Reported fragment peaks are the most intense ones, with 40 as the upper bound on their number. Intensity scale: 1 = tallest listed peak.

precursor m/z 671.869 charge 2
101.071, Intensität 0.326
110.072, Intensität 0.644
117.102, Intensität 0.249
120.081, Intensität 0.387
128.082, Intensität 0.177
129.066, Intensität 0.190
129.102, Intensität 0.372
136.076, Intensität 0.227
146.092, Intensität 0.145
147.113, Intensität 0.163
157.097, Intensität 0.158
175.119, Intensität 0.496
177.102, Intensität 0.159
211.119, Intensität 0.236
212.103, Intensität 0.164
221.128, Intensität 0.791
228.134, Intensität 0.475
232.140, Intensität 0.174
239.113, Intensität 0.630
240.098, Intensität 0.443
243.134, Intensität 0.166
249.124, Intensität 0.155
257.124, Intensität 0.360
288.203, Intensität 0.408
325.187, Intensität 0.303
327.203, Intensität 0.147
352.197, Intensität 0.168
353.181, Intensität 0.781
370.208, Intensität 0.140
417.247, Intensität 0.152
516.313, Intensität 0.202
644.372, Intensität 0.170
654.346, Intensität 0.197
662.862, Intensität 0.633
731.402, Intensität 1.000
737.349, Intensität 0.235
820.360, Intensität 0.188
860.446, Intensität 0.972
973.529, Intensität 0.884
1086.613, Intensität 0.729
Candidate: QQILESQVELR
Probability: 99%
Modified residues: none | Intensity explained: 63% | Bonds covered: 9 of 10 | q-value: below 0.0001 | Protein: Spectrin beta chain (LOC127373463, A0A8C4HQD9) | Residues whose order the peaks leave open: none
Marked peaks:
101.071, Intensität 0.326 = a1
110.072, Intensität 0.644 = none
117.102, Intensität 0.249 = none
120.081, Intensität 0.387 = none
128.082, Intensität 0.177 = none
129.066, Intensität 0.190 = none
129.102, Intensität 0.372 = none
136.076, Intensität 0.227 = none
146.092, Intensität 0.145 = none
147.113, Intensität 0.163 = none
157.097, Intensität 0.158 = none
175.119, Intensität 0.496 = y1
177.102, Intensität 0.159 = none
211.119, Intensität 0.236 = none
212.103, Intensität 0.164 = none
221.128, Intensität 0.791 = none
228.134, Intensität 0.475 = int. QV
232.140, Intensität 0.174 = none
239.113, Intensität 0.630 = b2-H2O
240.098, Intensität 0.443 = b2-NH3
243.134, Intensität 0.166 = int. LE
249.124, Intensität 0.155 = none
257.124, Intensität 0.360 = b2
288.203, Intensität 0.408 = y2
325.187, Intensität 0.303 = none
327.203, Intensität 0.147 = none
352.197, Intensität 0.168 = b3-H2O
353.181, Intensität 0.781 = b3-NH3
370.208, Intensität 0.140 = b3
417.247, Intensität 0.152 = y3
516.313, Intensität 0.202 = y4
644.372, Intensität 0.170 = y5
654.346, Intensität 0.197 = none
662.862, Intensität 0.633 = precursor-H2O++
731.402, Intensität 1.000 = y6
737.349, Intensität 0.235 = none
820.360, Intensität 0.188 = none
860.446, Intensität 0.972 = y7
973.529, Intensität 0.884 = y8
1086.613, Intensität 0.729 = y9

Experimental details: The sample material stems from Dicentrarchus labrax. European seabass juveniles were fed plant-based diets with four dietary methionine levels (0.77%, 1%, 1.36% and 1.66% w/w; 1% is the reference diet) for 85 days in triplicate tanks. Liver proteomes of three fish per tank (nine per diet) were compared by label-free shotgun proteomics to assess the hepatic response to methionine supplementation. Liver protein extracted in urea/thiourea/CHAPS, 2-D cleanup, SP3 preparation, Trypsin/LysC digestion; nanoLC on 50 cm C18 EASY-Spray column coupled to Q Exactive, positive DDA top-10 HCD; TOP3 precursor-intensity label-free quantification. Sample details: material: liver; time: 85 days of feeding. Proteolysis was carried out with trypsin. The peptides were measured on Q Exactive.